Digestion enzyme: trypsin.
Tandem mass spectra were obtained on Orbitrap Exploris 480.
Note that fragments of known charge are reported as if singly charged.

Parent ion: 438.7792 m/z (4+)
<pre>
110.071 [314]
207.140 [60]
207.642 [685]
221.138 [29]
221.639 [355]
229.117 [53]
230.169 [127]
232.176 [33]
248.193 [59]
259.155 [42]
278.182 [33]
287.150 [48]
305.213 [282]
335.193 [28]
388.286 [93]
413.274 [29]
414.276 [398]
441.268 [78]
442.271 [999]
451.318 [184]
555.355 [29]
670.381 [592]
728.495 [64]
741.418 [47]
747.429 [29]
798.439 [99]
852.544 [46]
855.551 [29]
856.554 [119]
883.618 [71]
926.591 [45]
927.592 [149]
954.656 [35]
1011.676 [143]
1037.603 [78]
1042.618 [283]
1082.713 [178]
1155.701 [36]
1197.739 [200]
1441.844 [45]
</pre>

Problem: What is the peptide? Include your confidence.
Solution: [TMTpro]-HIDAGAK[TMTpro]K[TMTpro]
Probability: 0.99
Competing matches: none

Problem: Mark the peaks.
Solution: y(1) (451.32), y(2) (883.62), y(3) (954.66), y(4) (1011.68), y(5) (1082.71), y(6) (1197.74), b(1) (442.27), b(1)^2 (221.64), b(2) (555.36), b(2)^2 (278.18), b(3) (670.38), b(4) (741.42), b(5) (798.44), a(1) (414.28), int. ID (229.12), Imm-H (110.07), cleaved tag (305.21)

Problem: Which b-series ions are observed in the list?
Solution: b1, b2, b3, b4 and b5.

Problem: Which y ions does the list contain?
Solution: y1, y2, y3, y4, y5 and y6.

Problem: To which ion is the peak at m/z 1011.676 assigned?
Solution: That's y(4) at m/z 1011.676, in other words the last 4 residues (GAKK), charge 1+.